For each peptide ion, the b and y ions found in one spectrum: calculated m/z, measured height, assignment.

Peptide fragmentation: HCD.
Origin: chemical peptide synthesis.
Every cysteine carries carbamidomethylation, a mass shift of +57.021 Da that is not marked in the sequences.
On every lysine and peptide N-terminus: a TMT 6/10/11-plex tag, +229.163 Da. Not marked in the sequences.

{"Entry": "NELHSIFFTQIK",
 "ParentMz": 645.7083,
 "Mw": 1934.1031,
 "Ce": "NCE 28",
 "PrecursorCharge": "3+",
 "mz": [309.2128, 359.7367, 362.2030, 376.2757, 405.7190, 433.2709, 462.2610, 473.2557, 489.3598, 506.8051, 535.7952, 586.3398, 609.3295, 617.4184, 659.8533, 675.3926, 718.4661, 723.3987, 723.8826, 731.9346, 780.4246, 810.4307, 865.5345, 923.5148, 1012.6029, 1070.5833, 1125.6869, 1212.7190, 1217.6516],
 "rel": [30, 40, 310, 609, 909, 30, 629, 90, 619, 20, 999, 170, 360, 450, 160, 20, 569, 120, 250, 10, 110, 60, 360, 70, 280, 40, 40, 30, 20],
 "annotation": ["y3^2", "y4^2", "b4^2", "y1", "b5^2", "y5^2", "b6^2", "b2", "y2", "y6^2", "b7^2", "b3", "b8^2", "y3", "b9^2", "y9^2", "y4", "b4", "b10^2", "y10^2", "b11^2", "b5", "y5", "b6", "y6", "b7", "y7", "y8", "b8"]}

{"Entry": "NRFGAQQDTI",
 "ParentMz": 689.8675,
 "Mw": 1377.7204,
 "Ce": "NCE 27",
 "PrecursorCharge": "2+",
 "mz": [233.1496, 344.2131, 452.2535, 476.2351, 500.3142, 516.2828, 573.7963, 624.3201, 647.3827, 775.4412, 903.4998, 1031.5583, 1146.5853],
 "rel": [40, 10, 40, 10, 20, 60, 999, 250, 10, 20, 20, 10, 10],
 "annotation": ["y2", "b1", "b6^2", "y4", "b2", "b7^2", "b8^2", "b9^2", "b3", "b5", "b6", "b7", "b8"]}

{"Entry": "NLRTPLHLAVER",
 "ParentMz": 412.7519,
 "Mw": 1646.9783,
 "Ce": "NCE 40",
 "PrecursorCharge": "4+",
 "mz": [175.1190, 304.1616, 307.2028, 344.2131, 357.7266, 362.7086, 403.2299, 406.2530, 457.2972, 462.7950, 474.2671, 531.3245, 587.3511, 587.8665, 613.3983, 714.4460, 724.4100, 811.4988, 837.4941, 924.5828],
 "rel": [769, 140, 420, 260, 280, 30, 330, 150, 160, 579, 999, 200, 410, 10, 50, 20, 60, 50, 10, 130],
 "annotation": ["y1", "y2", "b3^2", "b1", "b4^2", "y6^2", "y3", "b5^2", "b2", "b6^2", "y4", "b7^2", "y5", "b8^2", "b3", "b4", "y6", "b5", "y7", "b6"]}

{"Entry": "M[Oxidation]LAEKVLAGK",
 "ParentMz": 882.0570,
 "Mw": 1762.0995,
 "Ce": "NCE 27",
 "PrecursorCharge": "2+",
 "mz": [376.2757, 377.2056, 433.2972, 490.2897, 504.3343, 537.3760, 561.3268, 617.4184, 630.3935, 637.4158, 665.9120, 690.3694, 693.9579, 716.4868, 1047.6273, 1073.7446, 1146.6957, 1202.7872, 1259.7798, 1273.8243, 1330.8169, 1386.9084],
 "rel": [639, 290, 999, 240, 849, 509, 230, 589, 110, 160, 300, 260, 240, 390, 170, 230, 110, 180, 220, 180, 300, 160],
 "annotation": ["y1", "b1", "y2", "b2", "y3", "y6^2", "b3", "y4", "b7^2", "y8^2", "b8^2", "b4", "y9^2", "y5", "b5", "y6", "b6", "y7", "b7", "y8", "b8", "y9"]}

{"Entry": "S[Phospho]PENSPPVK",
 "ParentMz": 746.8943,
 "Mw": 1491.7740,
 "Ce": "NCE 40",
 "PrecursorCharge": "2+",
 "mz": [335.2285, 376.2757, 397.1686, 475.3441, 548.8137, 572.3969, 623.2639, 669.4497, 737.3068, 756.4817, 824.3389, 870.5247, 999.5672, 1096.6200],
 "rel": [80, 450, 440, 40, 10, 290, 40, 999, 40, 230, 20, 80, 30, 230],
 "annotation": ["y4^2", "y1", "b1", "y2", "y8^2", "y3", "b3", "y4", "b4", "y5", "b5", "y6", "y7", "y8"]}

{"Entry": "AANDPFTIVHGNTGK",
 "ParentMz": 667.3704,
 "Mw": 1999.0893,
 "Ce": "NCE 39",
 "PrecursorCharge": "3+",
 "mz": [301.2073, 372.2444, 376.2757, 421.7377, 433.2972, 471.2719, 486.2874, 534.3448, 578.3378, 601.3143, 648.3878, 698.3671, 700.3984, 705.4092, 842.4682, 845.4355, 941.5366, 946.4832, 1054.6206, 1059.5673, 1158.6356],
 "rel": [90, 70, 90, 360, 210, 40, 100, 150, 10, 999, 170, 70, 30, 589, 270, 100, 70, 150, 10, 80, 70],
 "annotation": ["b1", "b2", "y1", "y6^2", "y2", "y7^2", "b3", "y3", "y9^2", "b4", "y4", "b5", "y11^2", "y5", "y6", "b6", "y7", "b7", "y8", "b8", "b9"]}

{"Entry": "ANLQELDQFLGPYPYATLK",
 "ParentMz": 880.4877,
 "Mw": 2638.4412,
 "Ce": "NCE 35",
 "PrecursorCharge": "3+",
 "mz": [301.2073, 376.2757, 415.2502, 461.2840, 489.3598, 528.3343, 542.8157, 590.4075, 656.3929, 661.4446, 785.4355, 824.5079, 898.5195, 921.5607, 1013.5465, 1084.6240, 1141.6051, 1181.6768, 1238.6982, 1288.6735, 1351.7823, 1401.7576, 1458.7791],
 "rel": [111, 833, 166, 222, 389, 222, 55, 444, 500, 444, 777, 222, 278, 999, 666, 111, 611, 333, 333, 389, 111, 166, 166],
 "annotation": ["b1", "y1", "b2", "y6^2", "y2", "b3", "y7^2", "y3", "b4", "y4", "b5", "y5", "b6", "y6", "b7", "y7", "b8", "y8", "y9", "b9", "y10", "b10", "b11"]}

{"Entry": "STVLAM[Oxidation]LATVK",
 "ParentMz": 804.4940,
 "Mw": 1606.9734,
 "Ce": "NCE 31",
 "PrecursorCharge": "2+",
 "mz": [317.2022, 376.2757, 418.2499, 475.3441, 517.3184, 576.3918, 630.4024, 647.4290, 701.4395, 760.5130, 848.4749, 907.5484, 961.5590, 978.5855, 1032.5961, 1091.6696, 1133.6438, 1232.7122],
 "rel": [250, 999, 290, 270, 649, 370, 749, 440, 579, 340, 240, 120, 140, 230, 120, 170, 80, 70],
 "annotation": ["b1", "y1", "b2", "y2", "b3", "y3", "b4", "y4", "b5", "y5", "b6", "y6", "b7", "y7", "b8", "y8", "b9", "b10"]}

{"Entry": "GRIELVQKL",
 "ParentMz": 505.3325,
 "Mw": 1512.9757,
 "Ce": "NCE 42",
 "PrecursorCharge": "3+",
 "mz": [132.1019, 222.1500, 278.6920, 287.1917, 343.2133, 399.7554, 443.2928, 449.2896, 489.3598, 513.3189, 556.3768, 617.4184, 685.4194, 716.4868, 798.5035, 829.5709, 897.5719, 958.6135, 1025.6305, 1071.6975],
 "rel": [80, 410, 40, 50, 999, 240, 110, 180, 579, 260, 20, 549, 190, 270, 120, 100, 120, 30, 140, 30],
 "annotation": ["y1", "b2^2", "b3^2", "b1", "b4^2", "b5^2", "b2", "b6^2", "y2", "b7^2", "b3", "y3", "b4", "y4", "b5", "y5", "b6", "y6", "b7", "y7"]}

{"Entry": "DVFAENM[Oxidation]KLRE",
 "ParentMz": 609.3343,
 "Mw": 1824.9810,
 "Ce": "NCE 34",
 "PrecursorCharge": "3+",
 "mz": [148.0604, 304.1616, 345.1971, 387.7554, 417.2456, 444.2656, 461.2731, 518.2946, 582.8159, 591.3340, 618.3344, 662.3711, 691.8686, 705.3786, 741.4028, 761.9207, 774.5035, 791.4137, 905.4566, 1164.6244],
 "rel": [67, 123, 999, 281, 112, 629, 22, 225, 11, 539, 22, 404, 45, 67, 56, 34, 11, 337, 90, 11],
 "annotation": ["y1", "y2", "b1", "y4^2", "y3", "b2", "y5^2", "y6^2", "y7^2", "b3", "y8^2", "b4", "y9^2", "b8^2", "y10^2", "b9^2", "y4", "b5", "b6", "y7"]}

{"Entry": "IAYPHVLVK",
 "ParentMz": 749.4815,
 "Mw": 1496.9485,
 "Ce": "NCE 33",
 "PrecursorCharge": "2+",
 "mz": [343.2543, 344.2520, 376.2757, 406.2368, 412.7814, 414.2914, 455.7710, 461.3078, 475.3441, 512.3130, 542.8395, 561.8473, 577.3547, 578.3580, 588.4282, 674.4075, 687.4966, 811.4664, 824.5555, 910.5348, 921.6083, 1023.6189, 1084.6716, 1122.6873, 1155.7087],
 "rel": [380, 30, 480, 80, 60, 709, 70, 100, 280, 60, 40, 20, 999, 210, 440, 30, 220, 160, 120, 130, 849, 110, 120, 90, 160],
 "annotation": ["b1", "y4^2", "y1", "b5^2", "y5^2", "b2", "b6^2", "y6^2", "y2", "b7^2", "y7^2", "b8^2", "b3", "y8^2", "y3", "b4", "y4", "b5", "y5", "b6", "y6", "b7", "y7", "b8", "y8"]}

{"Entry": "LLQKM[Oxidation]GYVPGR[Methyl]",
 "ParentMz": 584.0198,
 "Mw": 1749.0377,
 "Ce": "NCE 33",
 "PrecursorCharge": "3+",
 "mz": [172.1080, 189.1346, 246.1561, 343.2088, 343.2543, 442.2773, 456.3383, 471.3311, 544.8488, 573.3595, 605.3406, 647.8606, 654.8911, 662.3621, 704.4254, 781.4625, 809.3975],
 "rel": [390, 739, 30, 559, 619, 140, 380, 579, 240, 180, 110, 220, 400, 300, 999, 230, 80],
 "annotation": ["y3^2", "y1", "y2", "y3", "b1", "y4", "b2", "b4^2", "b5^2", "b6^2", "y5", "y9^2", "b7^2", "y6", "b8^2", "b10^2", "y7"]}

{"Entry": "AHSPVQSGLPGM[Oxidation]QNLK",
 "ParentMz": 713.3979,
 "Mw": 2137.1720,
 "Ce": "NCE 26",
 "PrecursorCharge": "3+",
 "mz": [361.2133, 376.2757, 425.2426, 438.2662, 439.7520, 468.7587, 489.3598, 497.2694, 516.7891, 525.2983, 553.8114, 573.3311, 602.3378, 603.4027, 630.8485, 704.3662, 721.4194, 731.4613, 768.3955, 825.4170, 849.4780, 878.4967, 881.9590, 935.5182, 936.5101, 993.5315, 1032.5709, 1106.6156, 1202.6765, 1289.7085],
 "rel": [30, 100, 110, 30, 20, 30, 50, 400, 999, 70, 240, 40, 20, 70, 30, 20, 60, 60, 10, 20, 40, 20, 20, 40, 30, 70, 380, 380, 10, 10],
 "annotation": ["b5^2", "y1", "b6^2", "b2", "y5^2", "b7^2", "y2", "b8^2", "y7^2", "b3", "b9^2", "y8^2", "b10^2", "y3", "b11^2", "b12^2", "b5", "y4", "b13^2", "b14^2", "b6", "y5", "b15^2", "y6", "b7", "b8", "y7", "b9", "y9", "y10"]}